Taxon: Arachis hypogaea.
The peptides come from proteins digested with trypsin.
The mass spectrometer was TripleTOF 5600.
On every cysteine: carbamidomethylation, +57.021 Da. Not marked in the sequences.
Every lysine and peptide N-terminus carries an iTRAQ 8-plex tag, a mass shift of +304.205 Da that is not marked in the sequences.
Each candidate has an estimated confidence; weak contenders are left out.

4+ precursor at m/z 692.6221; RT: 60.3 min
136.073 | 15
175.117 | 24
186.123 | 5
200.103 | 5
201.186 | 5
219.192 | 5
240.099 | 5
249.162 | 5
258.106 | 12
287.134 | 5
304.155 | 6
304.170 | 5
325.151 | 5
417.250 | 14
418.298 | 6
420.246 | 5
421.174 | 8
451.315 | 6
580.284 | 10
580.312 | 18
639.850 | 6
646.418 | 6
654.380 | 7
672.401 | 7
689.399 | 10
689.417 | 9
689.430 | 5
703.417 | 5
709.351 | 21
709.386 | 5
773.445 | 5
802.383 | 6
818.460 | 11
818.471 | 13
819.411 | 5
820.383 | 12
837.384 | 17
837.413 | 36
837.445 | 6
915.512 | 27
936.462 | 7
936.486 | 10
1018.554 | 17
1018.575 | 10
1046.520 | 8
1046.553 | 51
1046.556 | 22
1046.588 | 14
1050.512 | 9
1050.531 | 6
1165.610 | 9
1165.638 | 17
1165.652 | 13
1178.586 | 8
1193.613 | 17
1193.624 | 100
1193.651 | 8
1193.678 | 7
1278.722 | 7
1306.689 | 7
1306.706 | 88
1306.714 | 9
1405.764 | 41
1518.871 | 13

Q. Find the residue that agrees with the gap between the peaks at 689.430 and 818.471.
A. Peak-to-peak difference 129.041; matches glutamate (E), residue mass 129.043.

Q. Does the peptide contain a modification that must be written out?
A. None.

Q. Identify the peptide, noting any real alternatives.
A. LRDEPMFLVLAQNVQEYLER
Confidence: firm, 99%
Could also be: -

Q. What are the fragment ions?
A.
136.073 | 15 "unknown"
175.117 | 24 "y1"
186.123 | 5 "unknown"
200.103 | 5 "internal AQ"
201.186 | 5 "unknown"
219.192 | 5 "unknown"
240.099 | 5 "unknown"
249.162 | 5 "unknown"
258.106 | 12 "unknown"
287.134 | 5 "y2-NH3"
304.155 | 6 "y2"
304.170 | 5 "unknown"
325.151 | 5 "unknown"
417.250 | 14 "y3"
418.298 | 6 "b1"
420.246 | 5 "unknown"
421.174 | 8 "internal QEY"
451.315 | 6 "unknown"
580.284 | 10 "unknown"
580.312 | 18 "y4"
639.850 | 6 "unknown"
646.418 | 6 "unknown"
654.380 | 7 "unknown"
672.401 | 7 "b3-NH3"
689.399 | 10 "unknown"
689.417 | 9 "unknown"
689.430 | 5 "b3"
703.417 | 5 "unknown"
709.351 | 21 "y5"
709.386 | 5 "unknown"
773.445 | 5 "unknown"
802.383 | 6 "unknown"
818.460 | 11 "unknown"
818.471 | 13 "b4"
819.411 | 5 "y6-H2O"
820.383 | 12 "y6-NH3"
837.384 | 17 "unknown"
837.413 | 36 "y6"
837.445 | 6 "unknown"
915.512 | 27 "b5"
936.462 | 7 "unknown"
936.486 | 10 "y7"
1018.554 | 17 "unknown"
1018.575 | 10 "a6"
1046.520 | 8 "unknown"
1046.553 | 51 "unknown"
1046.556 | 22 "b6"
1046.588 | 14 "unknown"
1050.512 | 9 "unknown"
1050.531 | 6 "y8"
1165.610 | 9 "unknown"
1165.638 | 17 "a7"
1165.652 | 13 "unknown"
1178.586 | 8 "y9"
1193.613 | 17 "unknown"
1193.624 | 100 "b7"
1193.651 | 8 "unknown"
1193.678 | 7 "unknown"
1278.722 | 7 "a8"
1306.689 | 7 "unknown"
1306.706 | 88 "unknown"
1306.714 | 9 "b8"
1405.764 | 41 "b9"
1518.871 | 13 "b10"

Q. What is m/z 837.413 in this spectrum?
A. It is y6 at m/z 837.413: the last 6 residues (QEYLER), charge 1+.

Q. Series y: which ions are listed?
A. y1, y2, y3, y4, y5, y6, y7, y8 and y9.